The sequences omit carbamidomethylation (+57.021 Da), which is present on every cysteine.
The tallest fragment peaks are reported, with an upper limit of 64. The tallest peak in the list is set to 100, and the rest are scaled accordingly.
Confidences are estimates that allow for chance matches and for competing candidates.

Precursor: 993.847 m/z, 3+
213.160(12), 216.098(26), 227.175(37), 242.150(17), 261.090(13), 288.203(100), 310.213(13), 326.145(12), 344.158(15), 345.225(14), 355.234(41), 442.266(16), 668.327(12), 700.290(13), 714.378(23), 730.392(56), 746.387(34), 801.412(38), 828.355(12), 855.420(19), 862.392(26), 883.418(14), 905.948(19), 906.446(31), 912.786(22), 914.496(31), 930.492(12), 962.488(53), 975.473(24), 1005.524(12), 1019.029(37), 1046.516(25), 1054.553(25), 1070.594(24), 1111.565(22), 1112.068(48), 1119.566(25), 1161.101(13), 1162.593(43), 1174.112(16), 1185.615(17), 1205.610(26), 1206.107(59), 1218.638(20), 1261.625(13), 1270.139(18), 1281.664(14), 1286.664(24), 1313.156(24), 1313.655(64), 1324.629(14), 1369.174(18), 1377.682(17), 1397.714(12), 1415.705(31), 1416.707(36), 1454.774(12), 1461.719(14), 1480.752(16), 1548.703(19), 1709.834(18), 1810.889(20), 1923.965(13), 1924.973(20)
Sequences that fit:
1. LLQSQSTNAILTTFNEVNM(ox)KPVMDLR: 80%
2. LLQSQSTNAILTTFNEVNMKPVM(ox)DLR: 20%
Same sequence; the site is what is uncertain.
Protein match: Dihydrolipoyllysine-residue succinyltransferase component of 2-oxoglutarate dehydrogenase complex (sucB, P52993) | Position in protein: 203-228
Labelled peaks (first sequence):
mz,ion
288.203,y2
1313.655,y23^2 iso1
1206.107,y21^2 iso1
730.392,y6
962.488,y16^2
1112.068,y19^2 iso1
355.234,b3
227.175,b2
1019.029,y17^2
906.446,y15^2 iso1
1205.610,y21^2
1054.553,y18^2
1119.566,y9
1313.156,y23^2
1111.565,y19^2
1810.889,y15
1218.638,y10
1924.973,y16 iso1
855.420,y14^2
905.948,y15^2
1709.834,y14
1174.112,b21^2
442.266,b4
344.158,int(QSQ)
1461.719,y12
1923.965,y16
1005.524,y8
326.145,int(QSQ-H2O)
930.492,y16-CH4SO^2
1397.714,y12-CH4SO

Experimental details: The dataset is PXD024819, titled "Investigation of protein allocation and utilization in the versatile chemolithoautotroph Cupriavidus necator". The sample was sourced from Cupriavidus necator H16. Conditions of this sample: strain: H16 (DSM 428); genome: GCA_000009285.2; material: whole cells; setting: chemostat steady state; medium: minimal medium, ammonium limitation (fructose carbon source); dilution rate: 0.25 per hour. The sample was digested using trypsin. Instrument and fragmentation method: Q Exactive HF, HCD.